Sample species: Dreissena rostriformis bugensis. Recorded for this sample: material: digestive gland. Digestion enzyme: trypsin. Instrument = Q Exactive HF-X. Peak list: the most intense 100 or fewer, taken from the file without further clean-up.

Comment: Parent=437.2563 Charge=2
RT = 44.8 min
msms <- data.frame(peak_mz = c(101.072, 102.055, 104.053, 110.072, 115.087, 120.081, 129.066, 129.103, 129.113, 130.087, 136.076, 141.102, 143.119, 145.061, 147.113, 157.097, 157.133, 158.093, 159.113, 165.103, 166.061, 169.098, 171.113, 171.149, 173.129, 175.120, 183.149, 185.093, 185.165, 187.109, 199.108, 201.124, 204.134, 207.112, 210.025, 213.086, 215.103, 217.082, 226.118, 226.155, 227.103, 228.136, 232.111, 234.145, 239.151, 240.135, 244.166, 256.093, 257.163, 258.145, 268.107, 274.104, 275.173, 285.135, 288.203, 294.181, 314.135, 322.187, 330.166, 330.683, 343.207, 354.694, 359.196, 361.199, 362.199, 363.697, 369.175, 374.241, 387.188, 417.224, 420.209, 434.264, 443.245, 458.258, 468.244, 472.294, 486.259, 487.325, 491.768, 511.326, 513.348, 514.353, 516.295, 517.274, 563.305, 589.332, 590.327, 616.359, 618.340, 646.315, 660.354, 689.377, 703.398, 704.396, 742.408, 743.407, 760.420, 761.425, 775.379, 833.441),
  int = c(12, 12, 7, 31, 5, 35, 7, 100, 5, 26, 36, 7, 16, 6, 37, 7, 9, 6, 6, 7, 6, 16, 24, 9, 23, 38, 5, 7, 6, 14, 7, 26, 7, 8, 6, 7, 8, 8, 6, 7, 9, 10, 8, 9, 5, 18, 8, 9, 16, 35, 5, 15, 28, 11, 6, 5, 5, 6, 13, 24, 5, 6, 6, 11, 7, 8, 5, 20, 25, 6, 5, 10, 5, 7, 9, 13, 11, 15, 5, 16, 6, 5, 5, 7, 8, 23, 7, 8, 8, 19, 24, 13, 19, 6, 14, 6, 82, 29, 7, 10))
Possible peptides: {"IGSELVQK": "almost certain, 99%"}
Mods: none
Theoretical neutral mass: 872.4967 Da
Protein match: 26S protease regulatory subunit 7 (DPMN_124192, A0A9D4GS93)
Stretches of unproven order: none
Explained peaks: 129.103 = y1-H2O | 760.420 = y7 | 147.113 = y1 | 258.145 = b3 | 761.425 = y7 isotope | 275.173 = y2 | 130.087 = y1-NH3 | 387.188 = b4 | 171.113 = b2 | 374.241 = y3 | 703.398 = y6 | 240.135 = b3-H2O | 257.163 = y2-H2O | 143.119 = a2 | 274.104 = GSE internal | 487.325 = y4 | 742.408 = y7-H2O | 330.166 = SEL internal | 101.072 = imm Q | 102.055 = imm E | 256.093 = GSE-H2O internal | 244.166 = y4^2 | 359.196 = a4 | 743.407 = y7-H2O isotope | 704.396 = y6 isotope | 369.175 = b4-H2O